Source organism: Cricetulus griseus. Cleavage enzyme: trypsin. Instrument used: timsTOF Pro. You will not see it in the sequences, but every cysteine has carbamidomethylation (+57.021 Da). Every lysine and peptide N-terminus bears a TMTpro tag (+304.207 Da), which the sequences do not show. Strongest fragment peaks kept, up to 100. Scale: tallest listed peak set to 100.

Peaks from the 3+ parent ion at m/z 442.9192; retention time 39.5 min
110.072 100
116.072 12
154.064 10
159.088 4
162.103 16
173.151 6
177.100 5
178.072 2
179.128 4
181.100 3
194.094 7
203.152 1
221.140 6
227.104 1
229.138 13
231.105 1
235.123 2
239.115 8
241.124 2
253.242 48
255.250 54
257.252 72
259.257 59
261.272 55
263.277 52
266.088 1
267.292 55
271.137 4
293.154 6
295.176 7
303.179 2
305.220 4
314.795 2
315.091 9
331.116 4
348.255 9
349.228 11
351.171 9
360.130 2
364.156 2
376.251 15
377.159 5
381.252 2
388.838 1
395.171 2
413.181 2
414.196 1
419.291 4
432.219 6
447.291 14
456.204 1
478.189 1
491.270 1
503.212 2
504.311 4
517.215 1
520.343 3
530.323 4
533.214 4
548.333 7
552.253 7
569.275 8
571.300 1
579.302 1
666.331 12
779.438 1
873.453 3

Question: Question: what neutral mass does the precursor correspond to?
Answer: 1325.736 Da, found by subtracting 1.00728 from the m/z and multiplying the difference by 3.

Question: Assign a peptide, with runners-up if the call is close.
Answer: AATLPHEQR (confidence 99%)

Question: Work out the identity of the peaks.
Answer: [(303.179, "y2 +QR"), (432.219, "y3 +E"), (569.275, "y4 +H"), (666.331, "y5 +P"), (376.251, "b1 +A"), (447.291, "b2 +A"), (548.333, "b3 +T"), (552.253, "y4-NH3"), (530.323, "b3-H2O"), (348.255, "a1"), (419.291, "a2"), (520.343, "a3"), (110.072, "Imm-H")]

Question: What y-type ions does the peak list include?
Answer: y2, y3, y4 and y5.